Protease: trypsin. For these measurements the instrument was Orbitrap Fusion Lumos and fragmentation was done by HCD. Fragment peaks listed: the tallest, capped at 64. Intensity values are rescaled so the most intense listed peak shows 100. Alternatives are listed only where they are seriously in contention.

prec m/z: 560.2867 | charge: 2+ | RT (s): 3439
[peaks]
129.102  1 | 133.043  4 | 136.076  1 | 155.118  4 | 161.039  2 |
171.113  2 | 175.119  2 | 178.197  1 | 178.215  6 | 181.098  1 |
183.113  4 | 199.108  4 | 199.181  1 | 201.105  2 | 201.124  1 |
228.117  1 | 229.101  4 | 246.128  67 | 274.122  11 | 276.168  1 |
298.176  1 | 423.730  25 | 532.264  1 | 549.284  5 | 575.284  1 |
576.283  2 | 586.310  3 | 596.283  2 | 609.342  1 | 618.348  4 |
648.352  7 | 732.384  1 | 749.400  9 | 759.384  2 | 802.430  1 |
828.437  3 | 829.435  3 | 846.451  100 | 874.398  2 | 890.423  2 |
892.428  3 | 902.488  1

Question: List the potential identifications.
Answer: C(cam)LPTVC(cam)TIR - almost certain, 99%

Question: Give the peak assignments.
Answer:
133.043: a1
171.113: int(PT-28)
175.119: y1
181.098: int(PT-18)
183.113: int(TV-18)
199.108: int(PT)
201.124: int(TV)
246.128: a2
274.122: b2
298.176: int(PTV)
423.730: y7^2
549.284: y4
648.352: y5
749.400: y6
828.437: y7-18
846.451: y7

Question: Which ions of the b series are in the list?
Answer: b2.